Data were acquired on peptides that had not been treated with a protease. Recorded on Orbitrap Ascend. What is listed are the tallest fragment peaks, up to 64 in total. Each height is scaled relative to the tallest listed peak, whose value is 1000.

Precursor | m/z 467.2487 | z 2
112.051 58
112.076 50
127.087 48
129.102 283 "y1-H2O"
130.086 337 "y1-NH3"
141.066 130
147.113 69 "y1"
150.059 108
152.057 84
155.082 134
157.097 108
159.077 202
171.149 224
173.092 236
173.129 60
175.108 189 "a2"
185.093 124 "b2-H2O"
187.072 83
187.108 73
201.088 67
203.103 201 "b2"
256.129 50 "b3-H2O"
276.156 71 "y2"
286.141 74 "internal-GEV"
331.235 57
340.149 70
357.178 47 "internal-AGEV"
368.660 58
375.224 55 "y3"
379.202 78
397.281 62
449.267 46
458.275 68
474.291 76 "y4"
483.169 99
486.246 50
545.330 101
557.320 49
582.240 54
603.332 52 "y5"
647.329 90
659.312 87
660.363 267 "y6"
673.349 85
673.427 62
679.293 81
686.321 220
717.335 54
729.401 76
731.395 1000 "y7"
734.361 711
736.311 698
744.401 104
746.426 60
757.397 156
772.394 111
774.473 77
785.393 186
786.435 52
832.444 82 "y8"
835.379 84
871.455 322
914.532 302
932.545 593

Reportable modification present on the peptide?
None to report.

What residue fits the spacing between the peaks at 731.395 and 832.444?
The observed gap, 101.049, agrees with the residue mass of threonine (T), 101.048.

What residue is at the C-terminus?
Lysine, K.

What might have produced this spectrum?
TTAGEVVEK [99%]
Apparently also in the isolation window: AESGRGQVM, 2+, precursor 467.72. Ions: y1 150.059, b2 201.088, y6 647.329, b7 686.321, y7 734.361, b8 785.393